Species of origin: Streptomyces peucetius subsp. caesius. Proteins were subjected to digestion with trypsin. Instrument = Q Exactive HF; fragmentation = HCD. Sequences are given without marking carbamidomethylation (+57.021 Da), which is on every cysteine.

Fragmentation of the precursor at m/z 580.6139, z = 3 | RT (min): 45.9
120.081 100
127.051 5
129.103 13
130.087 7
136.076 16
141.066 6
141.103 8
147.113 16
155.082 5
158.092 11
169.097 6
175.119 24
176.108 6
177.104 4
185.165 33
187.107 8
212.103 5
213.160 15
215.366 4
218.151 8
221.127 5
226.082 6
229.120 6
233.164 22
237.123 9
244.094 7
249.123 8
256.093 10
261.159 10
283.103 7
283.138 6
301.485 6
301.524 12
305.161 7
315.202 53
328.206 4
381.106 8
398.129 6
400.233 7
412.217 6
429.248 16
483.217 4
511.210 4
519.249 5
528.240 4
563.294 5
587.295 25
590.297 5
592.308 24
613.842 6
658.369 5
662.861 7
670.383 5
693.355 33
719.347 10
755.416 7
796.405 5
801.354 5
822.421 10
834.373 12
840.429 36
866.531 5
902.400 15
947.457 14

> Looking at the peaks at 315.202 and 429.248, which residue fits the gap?
The peaks are 114.046 apart, matching asparagine (N) with residue mass 114.043.

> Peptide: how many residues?
Peptide length = 16 residues.

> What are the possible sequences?
GNQDLGTDVFTYNPAK
Estimated confidence: 99%

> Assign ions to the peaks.
147.11 (y1), 218.15 (y2), 315.20 (y3), 429.25 (y4), 592.31 (y5), 693.36 (y6), 840.43 (y7), 528.24 (b5), 129.10 (y1-H2O), 130.09 (y1-NH3), 412.22 (y4-NH3), 822.42 (y7-H2O), 519.25 (y9-NH3++), 283.10 (b3-NH3), 398.13 (b4-NH3), 511.21 (b5-NH3), 141.10 (internal PA-CO), 169.10 (internal PA), 212.10 (internal NP), 221.13 (internal FT-CO), 229.12 (internal DL), 244.09 (internal QD), 249.12 (internal FT), 283.14 (internal NPA), 120.08 (Imm-F), 136.08 (Imm-Y)

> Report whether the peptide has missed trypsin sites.
None present.

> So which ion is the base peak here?
For m/z 120.081, the assignment is Imm-F: the immonium ion of phenylalanine.

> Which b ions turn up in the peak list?
b5.

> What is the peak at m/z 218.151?
m/z: 218.151 | Ion: y2 | Description: the last 2 residues (AK), charge 1+